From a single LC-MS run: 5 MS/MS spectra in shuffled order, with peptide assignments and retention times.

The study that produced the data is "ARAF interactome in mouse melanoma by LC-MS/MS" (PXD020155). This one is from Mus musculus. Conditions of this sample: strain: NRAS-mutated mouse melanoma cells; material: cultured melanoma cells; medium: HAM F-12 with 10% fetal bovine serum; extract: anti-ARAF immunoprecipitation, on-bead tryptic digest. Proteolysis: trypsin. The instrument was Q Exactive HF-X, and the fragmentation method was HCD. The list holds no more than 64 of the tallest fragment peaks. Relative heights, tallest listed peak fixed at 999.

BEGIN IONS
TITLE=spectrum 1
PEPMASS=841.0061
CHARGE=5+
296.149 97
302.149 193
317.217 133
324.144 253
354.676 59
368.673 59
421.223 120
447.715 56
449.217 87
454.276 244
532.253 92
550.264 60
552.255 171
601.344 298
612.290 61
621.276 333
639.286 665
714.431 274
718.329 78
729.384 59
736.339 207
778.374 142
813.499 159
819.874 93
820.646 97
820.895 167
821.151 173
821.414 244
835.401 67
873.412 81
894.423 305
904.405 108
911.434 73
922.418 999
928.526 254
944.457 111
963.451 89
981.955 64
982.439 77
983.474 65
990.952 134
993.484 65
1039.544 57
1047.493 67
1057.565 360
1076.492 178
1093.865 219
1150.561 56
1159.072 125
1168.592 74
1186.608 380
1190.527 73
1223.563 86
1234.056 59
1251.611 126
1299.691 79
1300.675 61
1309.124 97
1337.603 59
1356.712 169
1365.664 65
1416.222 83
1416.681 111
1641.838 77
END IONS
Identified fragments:
  317.217 y3 +IGK
  454.276 y4 +H
  601.344 y5 +F
  714.431 y6 +L
  813.499 y7 +V
  928.526 y8 +D
  1057.565 y9 +E
  1186.608 y10 +E
  1299.691 y11 +L
  1356.712 y12 +G
  729.384 y13^2+ +T
  1641.838 y15 +PS
  1159.072 y21^2+
  1251.611 y23^2+ +GQ
  1309.124 y24^2+ +D
  1365.664 y25^2+ +L
  944.457 y26^3+ +T
  993.484 y27^3+ +F
  1093.865 y30^3+ +PGF
  324.144 b2 +HW
  552.255 b4 +LD
  639.286 b5 +S
  736.339 b6 +P
  368.673 b6^2+
  922.418 b7 +W
  1076.492 b9 +PG
  1223.563 b10 +F
  612.290 b10^2+
  1039.544 y9-H2O
  1168.592 y10-H2O
  1150.561 y21-NH3^2+
  621.276 b5-H2O
  718.329 b6-H2O
  904.405 b7-H2O
  296.149 a2
  894.423 a7
  302.149 internal PGF
  449.217 internal PGFF
  550.264 internal PGFFT
First choice: HWLDSPWPGFFTLDGQPRSMTCPSTGLEEDVLFHIGK, 99%
Eluted at 99.6 min

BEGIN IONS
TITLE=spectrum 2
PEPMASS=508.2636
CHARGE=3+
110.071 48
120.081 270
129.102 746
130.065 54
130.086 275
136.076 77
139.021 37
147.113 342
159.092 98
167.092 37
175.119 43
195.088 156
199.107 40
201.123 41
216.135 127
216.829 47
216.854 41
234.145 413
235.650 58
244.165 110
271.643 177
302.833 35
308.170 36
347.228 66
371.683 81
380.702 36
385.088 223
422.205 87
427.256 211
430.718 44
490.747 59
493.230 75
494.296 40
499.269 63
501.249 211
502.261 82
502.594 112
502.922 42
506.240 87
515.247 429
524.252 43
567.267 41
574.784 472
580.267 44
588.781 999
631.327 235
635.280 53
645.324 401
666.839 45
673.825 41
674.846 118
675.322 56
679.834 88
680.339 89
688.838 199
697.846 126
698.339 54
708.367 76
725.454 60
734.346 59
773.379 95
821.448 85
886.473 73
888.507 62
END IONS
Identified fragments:
  147.113 y1 +K
  234.145 y2 +S
  347.228 y3 +L
  494.296 y4 +F
  427.256 b3 +NRR
  271.643 b4^2+ +D
  371.683 b6^2+ +AE
  422.205 b7^2+ +T
  515.247 b8^2+ +W
  588.781 b9^2+ +F
  645.324 b10^2+ +L
  688.838 b11^2+ +S
  129.102 y1-H2O
  130.086 y1-NH3
  216.135 y2-H2O
  506.240 b8-H2O^2+
  580.267 b9-NH3^2+
  679.834 b11-H2O^2+
  502.261 parent-H2O^3+
  201.123 internal LS
  120.081 Imm-F
  159.092 Imm-W
  502.594 parent-H2O^3+ M+1
  680.339 b11-H2O^2+ M+1
First choice: NRRDAETWFLSK, 99%
Eluted at 42.4 min

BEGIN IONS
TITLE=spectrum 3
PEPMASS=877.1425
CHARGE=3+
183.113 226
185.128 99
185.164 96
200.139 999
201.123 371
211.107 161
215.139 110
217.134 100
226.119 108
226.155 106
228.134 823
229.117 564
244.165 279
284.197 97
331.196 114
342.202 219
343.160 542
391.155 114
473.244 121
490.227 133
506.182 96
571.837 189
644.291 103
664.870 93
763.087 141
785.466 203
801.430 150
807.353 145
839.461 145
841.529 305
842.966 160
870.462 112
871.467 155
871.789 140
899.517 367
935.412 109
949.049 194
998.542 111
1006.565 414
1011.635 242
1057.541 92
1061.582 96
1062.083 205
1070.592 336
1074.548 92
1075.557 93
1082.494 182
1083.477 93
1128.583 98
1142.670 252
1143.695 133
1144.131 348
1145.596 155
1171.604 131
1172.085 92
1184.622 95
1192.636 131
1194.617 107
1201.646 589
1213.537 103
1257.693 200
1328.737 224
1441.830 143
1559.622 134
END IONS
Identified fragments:
  244.165 y2 +PK
  331.196 y3 +S
  841.529 y8
  1011.635 y10 +GI
  1142.670 y11 +M
  571.837 y11^2+
  1257.693 y12 +D
  1328.737 y13 +A
  664.870 y13^2+
  1441.830 y14 +L
  785.466 y15^2+ +K
  842.966 y16^2+ +D
  899.517 y17^2+ +L
  949.049 y18^2+ +V
  1006.565 y19^2+ +D
  1070.592 y20^2+ +Q
  1144.131 y21^2+ +F
  763.087 y21^3+
  1201.646 y22^2+ +D
  801.430 y22^3+
  228.134 b2 +NL
  343.160 b3 +D
  490.227 b4 +F
  226.155 y2-H2O
  1061.582 y20-H2O^2+
  1062.083 y20-NH3^2+
  1192.636 y22-H2O^2+
  211.107 b2-NH3
  1184.622 b22-H2O^2+
  200.139 a2
  871.467 parent-NH3^3+
  185.128 internal LA
  201.123 internal LD-CO
  229.117 internal LD
First choice: NLDFQDVLDKLADMGIAIRVASPK, 99%
Eluted at 105.6 min

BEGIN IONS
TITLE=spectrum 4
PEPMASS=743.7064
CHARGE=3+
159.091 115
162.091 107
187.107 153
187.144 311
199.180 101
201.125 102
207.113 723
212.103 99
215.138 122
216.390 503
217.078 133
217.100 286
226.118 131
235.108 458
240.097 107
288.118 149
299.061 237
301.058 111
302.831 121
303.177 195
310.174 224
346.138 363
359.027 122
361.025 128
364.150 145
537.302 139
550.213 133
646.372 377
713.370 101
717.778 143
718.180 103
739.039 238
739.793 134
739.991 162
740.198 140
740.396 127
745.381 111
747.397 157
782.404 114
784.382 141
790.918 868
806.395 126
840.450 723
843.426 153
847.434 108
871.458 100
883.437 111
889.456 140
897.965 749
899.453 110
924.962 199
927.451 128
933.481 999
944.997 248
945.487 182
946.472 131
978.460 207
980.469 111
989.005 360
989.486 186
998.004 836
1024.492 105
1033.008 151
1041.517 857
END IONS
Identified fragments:
  310.174 y2 +YK
  537.302 y4 +NL
  646.372 y10^2+
  747.397 y12^2+ +SD
  790.918 y13^2+ +S
  840.450 y14^2+ +V
  897.965 y15^2+ +D
  933.481 y16^2+ +A
  998.004 y17^2+ +E
  1041.517 y18^2+ +S
  235.108 b2 +FS
  364.150 b3 +E
  550.213 b5 +AD
  782.404 y13-NH3^2+
  889.456 y15-NH3^2+
  924.962 y16-NH3^2+
  989.005 y17-H2O^2+
  989.486 y17-NH3^2+
  346.138 b3-H2O
  207.113 a2
  187.107 internal VS
  288.118 internal SEA
First choice: FSEADVSSDLRKEVENLYK, 99%
Eluted at 74.1 min

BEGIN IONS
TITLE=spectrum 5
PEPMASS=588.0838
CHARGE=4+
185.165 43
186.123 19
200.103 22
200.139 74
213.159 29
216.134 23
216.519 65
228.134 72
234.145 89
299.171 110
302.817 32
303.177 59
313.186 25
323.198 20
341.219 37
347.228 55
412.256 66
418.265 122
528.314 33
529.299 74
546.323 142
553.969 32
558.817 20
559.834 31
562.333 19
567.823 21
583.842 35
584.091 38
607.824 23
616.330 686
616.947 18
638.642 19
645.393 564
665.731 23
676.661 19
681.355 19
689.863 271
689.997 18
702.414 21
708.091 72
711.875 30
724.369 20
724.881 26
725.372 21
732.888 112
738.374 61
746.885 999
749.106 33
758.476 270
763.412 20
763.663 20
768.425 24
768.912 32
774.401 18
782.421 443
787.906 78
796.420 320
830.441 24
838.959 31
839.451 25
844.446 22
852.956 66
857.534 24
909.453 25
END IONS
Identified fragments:
  234.145 y2 +SK
  347.228 y3 +L
  418.265 y4 +A
  546.323 y5 +Q
  645.393 y6 +V
  323.198 y6^2+
  758.476 y7 +I
  559.834 y10^2+ +FNV
  558.817 b9^2+
  616.330 b10^2+ +D
  689.863 b11^2+ +F
  746.885 b12^2+ +N
  796.420 b13^2+ +V
  852.956 b14^2+ +I
  216.134 y2-H2O
  528.314 y5-H2O
  529.299 y5-NH3
  681.355 b11-NH3^2+
  738.374 b12-NH3^2+
  787.906 b13-NH3^2+
  844.446 b14-NH3^2+
  185.165 internal VI-CO
  200.103 internal QA
  200.139 internal LN-CO
  213.159 internal VI
  228.134 internal LN
  299.171 internal VQA
  313.186 internal QAL
  341.219 internal IVQ
  412.256 internal IVQA
First choice: FNRLNRLTTDFNVIVQALSK, 99%
Eluted at 81.3 min